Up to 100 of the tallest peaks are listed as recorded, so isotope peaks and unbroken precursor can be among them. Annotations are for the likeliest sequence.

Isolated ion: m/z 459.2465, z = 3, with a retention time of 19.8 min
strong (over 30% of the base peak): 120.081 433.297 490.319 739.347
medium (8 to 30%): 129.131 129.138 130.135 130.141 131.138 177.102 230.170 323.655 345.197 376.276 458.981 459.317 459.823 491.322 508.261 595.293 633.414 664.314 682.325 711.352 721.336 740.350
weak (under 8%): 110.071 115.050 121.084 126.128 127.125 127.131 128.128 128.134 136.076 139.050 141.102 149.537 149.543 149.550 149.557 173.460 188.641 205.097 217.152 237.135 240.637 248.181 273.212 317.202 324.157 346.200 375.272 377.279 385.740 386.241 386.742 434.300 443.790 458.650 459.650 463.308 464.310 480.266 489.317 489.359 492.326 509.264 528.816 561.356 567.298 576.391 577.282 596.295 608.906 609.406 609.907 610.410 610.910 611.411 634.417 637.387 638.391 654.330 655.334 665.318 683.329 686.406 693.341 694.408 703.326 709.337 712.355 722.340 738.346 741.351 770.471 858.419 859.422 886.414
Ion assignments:
376.276 y1
188.641 y1++
433.297 y2
217.152 y2++
490.319 y3
637.387 y4
694.408 y5
345.197 b1
508.261 b2
595.293 b3
682.325 b4
739.347 b5
886.414 b6
577.282 b3-H2O
664.314 b4-H2O
721.336 b5-H2O
317.202 a1
480.266 a2
567.298 a3
654.330 a4
711.352 a5
858.419 a6
115.050 int. GG
177.102 int. GF-CO
205.097 int. GF
120.081 F immonium
136.076 Y immonium
230.170 whole tag
126.128 reporter
127.125 reporter
127.131 reporter
128.128 reporter
128.134 reporter
129.131 reporter
129.138 reporter
130.135 reporter
130.141 reporter
131.138 reporter
121.084 F immonium M+1
346.200 b1 M+1
377.279 y1 M+1
434.300 y2 M+1
491.322 y3 M+1
492.326 y3 M+2
509.264 b2 M+1
596.295 b3 M+1
638.391 y4 M+1
655.334 a4 M+1
665.318 b4-H2O M+1
683.329 b4 M+1
712.355 a5 M+1
722.340 b5-H2O M+1
740.350 b5 M+1
741.351 b5 M+2
859.422 a6 M+1
Candidate peptides: {"(tmt)-DYSSGFGGK(tmt)": "99%"}
Precursor mass error: -0.6 ppm
Matched intensity: 78%
Protein: Src substrate cortactin (CTTN, Q14247)
Protein positions: 153-161
Organism: Homo sapiens

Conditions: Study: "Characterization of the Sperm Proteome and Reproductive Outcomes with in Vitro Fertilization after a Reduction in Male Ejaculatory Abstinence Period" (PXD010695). Origin (species): Homo sapiens. The sample: material: sperm from semen; clinical group: normal. The protease here was trypsin. Spectra were acquired by HCD fragmentation; the instrument was Orbitrap Fusion.